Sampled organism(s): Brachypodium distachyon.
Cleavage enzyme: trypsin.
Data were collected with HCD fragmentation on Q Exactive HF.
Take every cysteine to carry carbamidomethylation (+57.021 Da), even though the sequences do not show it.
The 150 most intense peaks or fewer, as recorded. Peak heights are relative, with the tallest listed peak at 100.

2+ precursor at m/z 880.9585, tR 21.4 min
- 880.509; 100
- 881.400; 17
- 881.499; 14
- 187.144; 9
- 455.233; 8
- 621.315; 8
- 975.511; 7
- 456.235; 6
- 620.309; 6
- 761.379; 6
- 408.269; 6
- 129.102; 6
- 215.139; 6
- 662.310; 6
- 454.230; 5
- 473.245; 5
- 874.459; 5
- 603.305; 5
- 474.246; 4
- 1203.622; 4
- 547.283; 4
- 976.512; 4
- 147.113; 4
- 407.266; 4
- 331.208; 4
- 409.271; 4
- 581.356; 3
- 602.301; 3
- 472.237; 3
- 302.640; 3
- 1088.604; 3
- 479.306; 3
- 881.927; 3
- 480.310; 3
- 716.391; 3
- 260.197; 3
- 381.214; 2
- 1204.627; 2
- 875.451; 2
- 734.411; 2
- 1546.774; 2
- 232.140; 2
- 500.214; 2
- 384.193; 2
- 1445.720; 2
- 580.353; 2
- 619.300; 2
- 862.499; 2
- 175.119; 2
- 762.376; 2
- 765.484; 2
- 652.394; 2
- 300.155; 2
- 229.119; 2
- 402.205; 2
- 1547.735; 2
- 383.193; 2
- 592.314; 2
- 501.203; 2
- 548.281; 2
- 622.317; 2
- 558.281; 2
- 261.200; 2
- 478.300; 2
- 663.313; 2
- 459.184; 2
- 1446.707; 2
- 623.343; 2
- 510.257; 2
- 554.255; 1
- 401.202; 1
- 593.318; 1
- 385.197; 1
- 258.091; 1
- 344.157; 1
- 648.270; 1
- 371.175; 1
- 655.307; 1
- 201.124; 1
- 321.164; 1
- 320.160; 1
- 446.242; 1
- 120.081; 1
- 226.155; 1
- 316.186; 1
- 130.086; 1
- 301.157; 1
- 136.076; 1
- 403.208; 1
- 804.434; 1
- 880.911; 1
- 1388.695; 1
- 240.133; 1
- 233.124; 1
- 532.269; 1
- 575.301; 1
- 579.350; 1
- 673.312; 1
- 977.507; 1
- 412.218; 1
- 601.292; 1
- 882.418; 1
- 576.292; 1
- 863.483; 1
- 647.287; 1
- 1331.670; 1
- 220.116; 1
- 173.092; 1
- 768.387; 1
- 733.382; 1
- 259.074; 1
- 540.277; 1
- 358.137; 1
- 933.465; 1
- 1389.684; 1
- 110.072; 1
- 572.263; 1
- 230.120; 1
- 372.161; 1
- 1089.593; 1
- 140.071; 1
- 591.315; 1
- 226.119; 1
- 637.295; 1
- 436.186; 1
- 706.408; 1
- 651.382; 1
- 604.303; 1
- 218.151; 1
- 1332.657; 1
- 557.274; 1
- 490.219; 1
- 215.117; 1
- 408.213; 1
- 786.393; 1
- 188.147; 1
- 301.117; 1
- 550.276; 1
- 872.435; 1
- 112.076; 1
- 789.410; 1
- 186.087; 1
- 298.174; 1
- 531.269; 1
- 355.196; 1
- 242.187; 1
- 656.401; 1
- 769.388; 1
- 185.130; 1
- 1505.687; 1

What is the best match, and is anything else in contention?
  TLTGGQDLTIVDTDVGR [99%]

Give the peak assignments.
175.119 (y(1)); 187.144 (a(2)); 188.147 (a(2) iso1); 215.117 (y(2)-NH3); 215.139 (b(2)); 232.140 (y(2)); 298.174 (b(3)-H2O); 316.186 (b(3)); 331.208 (y(3)); 344.157 (int TGGQ); 355.196 (b(4)-H2O); 358.137 (int GGQD); 412.218 (b(5)-H2O); 540.277 (b(6)-H2O); 547.283 (y(5)); 655.307 (b(7)-H2O); 662.310 (y(6)); 663.313 (y(6) iso1); 673.312 (b(7)); 761.379 (y(7)); 762.376 (y(7) iso1); 768.387 (b(8)-H2O); 769.388 (b(8)-H2O iso1); 786.393 (b(8)); 872.435 (prec-NH3^2); 874.459 (y(8)); 975.511 (y(9)); 976.512 (y(9) iso1); 977.507 (y(9) iso2); 1088.604 (y(10)); 1203.622 (y(11)); 1204.627 (y(11) iso1); 1331.670 (y(12)); 1388.695 (y(13)); 1445.720 (y(14)); 1546.774 (y(15))

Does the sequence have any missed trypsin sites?
None present.

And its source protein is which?
CN hydrolase domain-containing protein (LOC100833460, I1H946), residues 198 to 214 (shared; other genes: 1).

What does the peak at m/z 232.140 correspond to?
Ion: y(2). m/z: 232.140. Corresponds to the last 2 residues (GR), charge 1+.

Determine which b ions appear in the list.
b2, b3, b7 and b8.